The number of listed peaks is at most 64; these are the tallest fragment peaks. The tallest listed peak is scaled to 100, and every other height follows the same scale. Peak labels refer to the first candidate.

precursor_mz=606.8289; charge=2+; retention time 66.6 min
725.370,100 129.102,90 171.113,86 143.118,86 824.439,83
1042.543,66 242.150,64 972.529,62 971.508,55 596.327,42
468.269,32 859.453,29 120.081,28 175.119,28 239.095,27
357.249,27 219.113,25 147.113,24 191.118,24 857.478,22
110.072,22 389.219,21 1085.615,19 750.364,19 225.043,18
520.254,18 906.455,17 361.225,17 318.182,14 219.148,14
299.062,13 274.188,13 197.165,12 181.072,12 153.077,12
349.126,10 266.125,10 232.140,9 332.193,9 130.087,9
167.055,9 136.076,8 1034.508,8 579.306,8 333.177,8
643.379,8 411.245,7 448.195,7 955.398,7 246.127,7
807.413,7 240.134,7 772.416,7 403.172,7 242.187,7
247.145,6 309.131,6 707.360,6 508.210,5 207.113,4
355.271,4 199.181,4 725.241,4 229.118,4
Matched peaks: y1 +R 175.119; y2 +V 274.188; y3 +H 411.245; y4 +G 468.269; y5 +Q 596.327; y6 +E 725.370; y7 +V 824.439; y8 +F 971.508; y9 +A 1042.543; b2 +AV 171.113; b3 +A 242.150; b4 +F 389.219; y5-NH3 579.306; y6-H2O 707.360; y7-NH3 807.413; a2 143.118; a4 361.225; int AF-CO 191.118; int AF 219.113; int FV-CO 219.148; int VE 229.118; int FV 247.145; int VAF 318.182; imm. H 110.072; imm. F 120.081
Match: AVAFVEQGHVR (confidence 99%)
PTMs: none
Calculated mass: 1211.6411 Da
Backbone bonds with an ion: 9 of 10
Protein match: U3 small nucleolar ribonucleoprotein protein IMP3 (IMP3, Q9NV31)
Position in protein: 127-137
Taxon: Homo sapiens
Looks chimeric with: KLLSESAQPLK [z=2] - y1 147.113; b2 242.187; b3 355.271; y3 357.249; y6 643.379; y7 772.416; b8 857.478; y8 859.453; y10 1085.615

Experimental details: The sample originates from Homo sapiens. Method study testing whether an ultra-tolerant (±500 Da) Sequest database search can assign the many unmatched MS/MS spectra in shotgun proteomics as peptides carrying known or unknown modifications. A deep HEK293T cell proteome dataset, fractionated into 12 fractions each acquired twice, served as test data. Sample details: strain: HEK293T; material: cells; method: Q Exactive, data-dependent MS/MS. Fragmentation used: HCD.